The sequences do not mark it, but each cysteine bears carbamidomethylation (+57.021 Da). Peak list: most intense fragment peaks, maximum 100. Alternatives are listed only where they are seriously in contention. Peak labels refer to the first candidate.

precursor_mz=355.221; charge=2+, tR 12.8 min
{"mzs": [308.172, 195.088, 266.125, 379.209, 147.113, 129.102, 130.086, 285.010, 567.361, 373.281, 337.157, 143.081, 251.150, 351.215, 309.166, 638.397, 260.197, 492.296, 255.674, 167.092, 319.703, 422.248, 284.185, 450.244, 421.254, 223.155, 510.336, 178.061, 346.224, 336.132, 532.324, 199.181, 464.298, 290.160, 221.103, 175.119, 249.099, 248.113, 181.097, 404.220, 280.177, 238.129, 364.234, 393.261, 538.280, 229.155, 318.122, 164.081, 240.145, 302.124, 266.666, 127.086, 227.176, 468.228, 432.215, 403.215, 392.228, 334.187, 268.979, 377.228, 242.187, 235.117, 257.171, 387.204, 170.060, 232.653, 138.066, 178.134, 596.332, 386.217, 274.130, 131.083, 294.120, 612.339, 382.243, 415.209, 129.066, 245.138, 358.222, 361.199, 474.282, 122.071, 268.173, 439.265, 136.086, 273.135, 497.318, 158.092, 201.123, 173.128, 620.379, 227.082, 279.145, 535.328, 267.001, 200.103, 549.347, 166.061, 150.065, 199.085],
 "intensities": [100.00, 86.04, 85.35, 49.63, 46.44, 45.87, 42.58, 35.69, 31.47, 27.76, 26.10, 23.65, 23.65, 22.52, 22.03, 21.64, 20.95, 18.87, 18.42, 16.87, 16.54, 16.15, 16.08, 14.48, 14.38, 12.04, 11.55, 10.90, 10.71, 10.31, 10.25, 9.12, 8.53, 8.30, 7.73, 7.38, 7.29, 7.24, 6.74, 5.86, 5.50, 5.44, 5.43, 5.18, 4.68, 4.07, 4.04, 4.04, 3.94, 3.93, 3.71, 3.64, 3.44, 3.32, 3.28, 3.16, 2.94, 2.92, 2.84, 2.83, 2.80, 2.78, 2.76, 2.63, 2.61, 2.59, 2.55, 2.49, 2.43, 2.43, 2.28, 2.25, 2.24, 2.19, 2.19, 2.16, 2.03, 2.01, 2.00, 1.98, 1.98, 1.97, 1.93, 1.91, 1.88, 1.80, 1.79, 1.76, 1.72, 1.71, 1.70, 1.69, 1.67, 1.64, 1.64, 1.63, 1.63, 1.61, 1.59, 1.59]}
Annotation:
147.113: y1
260.197: y2
373.281: y3
510.336: y4
255.674: y4++
567.361: y5
284.185: y5++
638.397: y6
319.703: y6++
143.081: b2
200.103: b3
337.157: b4
450.244: b5
129.102: y1-H2O
130.086: y1-NH3
242.187: y2-H2O
309.166: a4
422.248: a5
266.125: AGH internal
308.172: GHL internal
364.234: HLL internal
379.209: AGHL internal
421.254: GHLL internal
Best hit: AAGHLLK
Posterior probability: 99%
Modified residues: none; Elemental formula: C32H56N10O8

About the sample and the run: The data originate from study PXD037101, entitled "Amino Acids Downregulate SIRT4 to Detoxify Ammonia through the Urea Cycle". Taxonomy: Mus musculus. FASP digestion with trypsin, immunoaffinity enrichment of carbamyl-lysine peptides with a pan-anti-carbamyl lysine antibody, desalting; nanoLC C18 reversed-phase on an Orbitrap Fusion Lumos, data-dependent acquisition with HCD fragmentation. The sample: material: liver; extract: carbamyl-lysine peptide immunoenrichment. Proteolysis: trypsin. How were the spectra acquired? On Orbitrap Fusion Lumos, using HCD.